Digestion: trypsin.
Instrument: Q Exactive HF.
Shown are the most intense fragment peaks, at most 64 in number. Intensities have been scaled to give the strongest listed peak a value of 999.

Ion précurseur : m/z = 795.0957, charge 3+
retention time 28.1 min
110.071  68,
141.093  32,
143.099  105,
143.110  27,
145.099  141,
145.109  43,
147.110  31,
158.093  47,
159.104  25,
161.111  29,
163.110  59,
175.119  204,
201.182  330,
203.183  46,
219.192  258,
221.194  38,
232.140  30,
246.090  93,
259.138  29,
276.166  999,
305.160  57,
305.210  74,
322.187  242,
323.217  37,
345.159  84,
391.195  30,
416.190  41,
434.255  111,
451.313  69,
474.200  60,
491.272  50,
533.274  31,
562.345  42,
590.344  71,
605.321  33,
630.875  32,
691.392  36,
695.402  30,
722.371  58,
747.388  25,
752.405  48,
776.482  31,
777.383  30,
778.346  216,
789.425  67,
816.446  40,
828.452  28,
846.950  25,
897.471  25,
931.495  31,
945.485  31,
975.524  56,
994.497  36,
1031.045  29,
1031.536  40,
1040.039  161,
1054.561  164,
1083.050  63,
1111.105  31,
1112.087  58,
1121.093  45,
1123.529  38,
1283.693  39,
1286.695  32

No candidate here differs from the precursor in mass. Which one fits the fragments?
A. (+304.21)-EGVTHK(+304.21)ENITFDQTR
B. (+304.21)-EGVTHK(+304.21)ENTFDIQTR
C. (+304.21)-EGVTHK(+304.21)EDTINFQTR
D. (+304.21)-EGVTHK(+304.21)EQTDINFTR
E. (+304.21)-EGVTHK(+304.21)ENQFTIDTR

Answer: E, (+304.21)-EGVTHK(+304.21)ENQFTIDTR. Matching b and y ions: 15 for A, 15 for B, 15 for C, 15 for D and 19 for E.

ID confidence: high
Identified fragments: 276.166: y2 | 175.119: y1 | 1054.561: b13(2+) | 434.255: b1 | 305.210: tag ion | 590.344: b3 | 110.071: imm(H) | 789.425: parent-NH3(3+) | 975.524: y14(2+) | 491.272: b2 | 752.405: y6 | 158.093: y1-NH3 | 562.345: a3 | 816.446: b9(2+) | 1123.529: y9 | 691.392: b4 | 994.497: y8 | 605.321: y5 | 630.875: b6(2+) | 931.495: b11-H2O(2+) | 695.402: b7(2+) | 391.195: y3 | 259.138: y2-NH3 | 828.452: b5 | 846.950: y11(2+) | 897.471: y12(2+)